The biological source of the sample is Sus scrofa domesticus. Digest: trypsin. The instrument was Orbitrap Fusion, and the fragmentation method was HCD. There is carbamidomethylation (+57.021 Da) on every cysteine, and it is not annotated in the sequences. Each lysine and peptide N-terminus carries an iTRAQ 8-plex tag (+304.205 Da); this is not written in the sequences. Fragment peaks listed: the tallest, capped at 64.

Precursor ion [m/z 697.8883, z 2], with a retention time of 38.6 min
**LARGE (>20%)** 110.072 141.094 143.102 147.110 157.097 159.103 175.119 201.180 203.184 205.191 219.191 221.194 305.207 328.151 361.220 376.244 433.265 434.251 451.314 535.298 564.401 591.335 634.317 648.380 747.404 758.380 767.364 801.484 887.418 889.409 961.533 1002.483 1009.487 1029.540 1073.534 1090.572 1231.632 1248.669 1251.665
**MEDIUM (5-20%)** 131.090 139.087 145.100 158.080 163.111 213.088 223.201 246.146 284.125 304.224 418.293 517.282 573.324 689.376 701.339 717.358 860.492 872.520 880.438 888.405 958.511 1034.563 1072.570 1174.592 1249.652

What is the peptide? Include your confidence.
{"ETIIGTDVSR": "99%"}

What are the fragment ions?
175.119 y1
361.220 y3
434.251 b1
535.298 b2
634.317 y6
648.380 b3
689.376 parent-17(2+)
747.404 y7
860.492 y8
961.533 y9
1034.563 b7

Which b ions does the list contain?
b1, b2, b3 and b7.